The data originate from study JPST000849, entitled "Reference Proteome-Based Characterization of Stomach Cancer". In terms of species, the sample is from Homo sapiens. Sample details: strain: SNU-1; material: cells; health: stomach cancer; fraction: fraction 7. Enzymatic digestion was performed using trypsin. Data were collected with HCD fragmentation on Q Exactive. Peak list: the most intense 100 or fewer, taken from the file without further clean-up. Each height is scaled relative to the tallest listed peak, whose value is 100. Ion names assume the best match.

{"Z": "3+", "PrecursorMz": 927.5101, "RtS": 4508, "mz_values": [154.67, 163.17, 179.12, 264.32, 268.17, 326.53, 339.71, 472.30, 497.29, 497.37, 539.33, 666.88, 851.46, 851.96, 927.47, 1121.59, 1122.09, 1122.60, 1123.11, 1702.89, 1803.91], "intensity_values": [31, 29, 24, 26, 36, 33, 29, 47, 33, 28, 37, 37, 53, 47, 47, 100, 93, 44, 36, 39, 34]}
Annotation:
472.30,y4
666.88,y12++
851.46,y17++
1121.59,y23++
539.33,b6
268.17,internal-PVA
851.96,y17++ isotope
1122.09,y23++ isotope
1122.60,y23++ 2nd isotope
1123.11,y23++ 3rd isotope
Putative IDs:
- LASPVAPGALTTPGGSAPAQVVHTQPPPR[Label:13C(6)], probability 60%
- other, probability 40%
Measured neutral mass: 2779.508 Da